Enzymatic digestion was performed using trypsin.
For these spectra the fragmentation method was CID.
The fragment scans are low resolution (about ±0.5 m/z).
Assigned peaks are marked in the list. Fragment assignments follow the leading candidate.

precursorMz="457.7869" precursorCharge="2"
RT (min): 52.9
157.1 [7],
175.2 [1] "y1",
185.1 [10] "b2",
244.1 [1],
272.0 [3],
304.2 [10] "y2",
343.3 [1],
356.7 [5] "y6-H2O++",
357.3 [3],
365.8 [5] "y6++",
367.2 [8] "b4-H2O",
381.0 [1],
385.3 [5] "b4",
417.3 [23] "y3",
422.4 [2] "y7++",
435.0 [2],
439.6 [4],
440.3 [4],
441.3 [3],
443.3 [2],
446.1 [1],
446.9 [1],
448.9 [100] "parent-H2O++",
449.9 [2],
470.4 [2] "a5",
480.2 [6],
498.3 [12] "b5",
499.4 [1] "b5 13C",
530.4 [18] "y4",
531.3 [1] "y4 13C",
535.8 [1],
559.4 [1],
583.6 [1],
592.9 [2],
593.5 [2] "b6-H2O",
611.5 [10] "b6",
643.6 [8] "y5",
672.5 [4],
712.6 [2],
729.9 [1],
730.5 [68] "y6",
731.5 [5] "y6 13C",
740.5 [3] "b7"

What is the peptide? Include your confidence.
ALSLLLER
Reliability: highly likely
Lower-ranked matches: AISLLLER (less likely)
Leucine and isoleucine cannot be told apart here.

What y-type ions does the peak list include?
y1, y2, y3, y4, y5, y6 and y7.